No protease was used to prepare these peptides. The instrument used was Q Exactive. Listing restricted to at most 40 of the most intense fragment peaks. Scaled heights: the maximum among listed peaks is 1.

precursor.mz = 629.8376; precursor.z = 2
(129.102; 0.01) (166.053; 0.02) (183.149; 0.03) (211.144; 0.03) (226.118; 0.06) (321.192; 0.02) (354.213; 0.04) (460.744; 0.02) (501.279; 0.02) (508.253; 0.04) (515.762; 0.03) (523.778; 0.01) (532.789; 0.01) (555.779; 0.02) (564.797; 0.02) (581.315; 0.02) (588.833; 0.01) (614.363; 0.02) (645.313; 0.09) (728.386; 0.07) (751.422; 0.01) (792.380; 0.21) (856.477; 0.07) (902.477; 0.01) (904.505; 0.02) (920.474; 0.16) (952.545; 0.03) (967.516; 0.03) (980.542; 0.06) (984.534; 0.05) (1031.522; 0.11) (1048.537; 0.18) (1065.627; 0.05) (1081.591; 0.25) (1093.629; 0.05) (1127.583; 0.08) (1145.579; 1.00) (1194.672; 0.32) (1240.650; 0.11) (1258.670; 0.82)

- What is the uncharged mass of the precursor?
  Take the m/z, subtract 1.00728, multiply what remains by 2, and you get 1257.661 Da.

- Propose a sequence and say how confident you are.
  IPQKFHRSVM[Oxidation] [99%]

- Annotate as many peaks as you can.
  166.053 [y1], 183.149 [a2], 211.144 [b2], 226.118 [internal-PQ], 321.192 [b3-H2O], 354.213 [internal-PQK], 460.744 [y7++], 501.279 [internal-PQKF], 508.253 [y4], 515.762 [y8-H2O++], 581.315 [y5-CH4SO], 614.363 [b5], 645.313 [y5], 728.386 [y6-CH4SO], 751.422 [b6], 792.380 [y6], 856.477 [y7-CH4SO], 920.474 [y7], 984.534 [y8-CH4SO], 1048.537 [y8], 1065.627 [a9], 1081.591 [y9-CH4SO], 1093.629 [b9], 1127.583 [y9-H2O], 1145.579 [y9], 1258.670 [p]